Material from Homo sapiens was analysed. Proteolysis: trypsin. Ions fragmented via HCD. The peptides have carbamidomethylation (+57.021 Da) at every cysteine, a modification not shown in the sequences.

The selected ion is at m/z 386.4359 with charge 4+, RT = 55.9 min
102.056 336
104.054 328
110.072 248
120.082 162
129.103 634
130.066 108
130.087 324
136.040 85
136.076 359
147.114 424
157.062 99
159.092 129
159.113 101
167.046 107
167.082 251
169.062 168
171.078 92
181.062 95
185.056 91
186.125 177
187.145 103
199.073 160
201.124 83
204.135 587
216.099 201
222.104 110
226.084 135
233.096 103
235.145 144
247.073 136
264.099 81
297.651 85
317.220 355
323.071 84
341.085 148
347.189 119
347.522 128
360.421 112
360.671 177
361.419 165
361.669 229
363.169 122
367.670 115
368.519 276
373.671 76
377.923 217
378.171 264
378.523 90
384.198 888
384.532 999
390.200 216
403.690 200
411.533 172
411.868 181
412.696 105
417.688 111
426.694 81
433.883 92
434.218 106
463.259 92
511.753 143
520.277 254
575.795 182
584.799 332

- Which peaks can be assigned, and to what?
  {"y1 +K": 147.11, "y2 +G": 204.14, "y3 +L": 317.22, "y3++": 159.11, "y7++": 463.26, "y8++ +N": 520.28, "y8+++": 347.19, "y9++ +E": 584.80, "y9+++": 390.20, "y10+++ +M": 433.88, "y1-H2O": 129.10, "y1-NH3": 130.09, "y2-H2O": 186.13, "y9-H2O++": 575.80, "b2-H2O": 226.08, "a2": 216.10, "imm E": 102.06, "imm M": 104.05, "imm H": 110.07, "imm W": 159.09, "y8+++ isotope": 347.52, "y10+++ isotope": 434.22}

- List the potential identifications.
  - NEMENERWHLGK (prob. 99%)

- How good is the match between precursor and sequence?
  The theoretical value, m/z 386.4334, yields a relative error of +6.5 ppm.

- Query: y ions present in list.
  y1, y2, y3, y7, y8, y9 and y10.